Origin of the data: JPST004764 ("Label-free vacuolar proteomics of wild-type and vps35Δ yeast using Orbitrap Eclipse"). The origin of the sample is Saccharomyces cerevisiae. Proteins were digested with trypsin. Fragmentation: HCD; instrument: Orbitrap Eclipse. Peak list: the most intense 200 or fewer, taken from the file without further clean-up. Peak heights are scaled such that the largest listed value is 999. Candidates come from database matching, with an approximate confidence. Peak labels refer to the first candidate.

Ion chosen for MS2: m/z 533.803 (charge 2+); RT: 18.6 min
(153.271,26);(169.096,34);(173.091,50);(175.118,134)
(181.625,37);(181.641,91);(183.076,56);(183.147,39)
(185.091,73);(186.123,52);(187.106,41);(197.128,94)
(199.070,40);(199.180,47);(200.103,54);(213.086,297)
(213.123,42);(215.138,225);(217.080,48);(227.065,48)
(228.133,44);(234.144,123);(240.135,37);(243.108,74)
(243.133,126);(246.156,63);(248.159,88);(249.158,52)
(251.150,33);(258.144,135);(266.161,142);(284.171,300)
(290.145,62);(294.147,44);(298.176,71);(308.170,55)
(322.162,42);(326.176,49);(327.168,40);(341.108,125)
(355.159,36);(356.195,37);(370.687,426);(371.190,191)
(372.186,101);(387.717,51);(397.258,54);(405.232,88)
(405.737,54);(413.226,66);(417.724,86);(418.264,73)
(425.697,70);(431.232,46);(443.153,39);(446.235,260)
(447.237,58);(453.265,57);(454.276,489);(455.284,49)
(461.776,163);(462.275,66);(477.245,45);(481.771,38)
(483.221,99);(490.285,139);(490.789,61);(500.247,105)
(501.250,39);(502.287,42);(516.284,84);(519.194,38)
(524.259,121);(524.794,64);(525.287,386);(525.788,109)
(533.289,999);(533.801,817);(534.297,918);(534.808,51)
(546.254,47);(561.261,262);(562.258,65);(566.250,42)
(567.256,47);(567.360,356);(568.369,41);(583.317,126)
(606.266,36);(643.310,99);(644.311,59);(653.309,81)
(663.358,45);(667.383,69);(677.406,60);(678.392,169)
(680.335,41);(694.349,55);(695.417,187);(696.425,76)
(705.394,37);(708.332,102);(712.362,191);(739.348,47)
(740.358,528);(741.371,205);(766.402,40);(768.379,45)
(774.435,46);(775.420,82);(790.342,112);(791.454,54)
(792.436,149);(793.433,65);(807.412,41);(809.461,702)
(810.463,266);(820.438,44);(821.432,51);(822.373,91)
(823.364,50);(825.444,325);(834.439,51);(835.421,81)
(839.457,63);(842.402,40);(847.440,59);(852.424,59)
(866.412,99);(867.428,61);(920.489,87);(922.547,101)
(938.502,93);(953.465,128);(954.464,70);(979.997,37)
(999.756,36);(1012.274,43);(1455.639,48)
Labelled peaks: y2 +HK at 284.171, y3 +L at 397.258, y4 +G at 454.276, y5 +L at 567.360, y6 +Q at 695.417, y7 +N at 809.461, y7^2 at 405.232, y8 +L at 922.547, y8^2 at 461.776, y9^2 +G at 490.285, b3 +SGL at 258.144, b4 +N at 372.186, b5 +Q at 500.247, b9 at 920.489, y2-H2O at 266.161, y6-NH3 at 678.392, y7-NH3 at 792.436, y8-NH3^2 at 453.265, y9-NH3^2 at 481.771, b3-H2O at 240.135, b4-NH3 at 355.159, b5-NH3 at 483.221, b8-NH3 at 766.402, parent-H2O^2 at 524.794, parent-NH3^2 at 525.287, parent^2 at 533.801, internal GLH at 308.170, y7^2 isotope at 405.737, y4 isotope at 455.284, y8^2 isotope at 462.275, y9^2 isotope at 490.789, b5 isotope at 501.250, parent-NH3^2 isotope at 525.788, y6 isotope at 696.425, y7-NH3 isotope at 793.433, y7 isotope at 810.463
Candidates:
* SGLNQLGLHK (high)
PTMs: none; Molecular formula: C46H79N15O14; Monoisotopic mass: 1065.5931 Da; Bonds covered: 9 of 9; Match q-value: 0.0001; Neutral mass: 1065.591 Da; Order taken from the database: none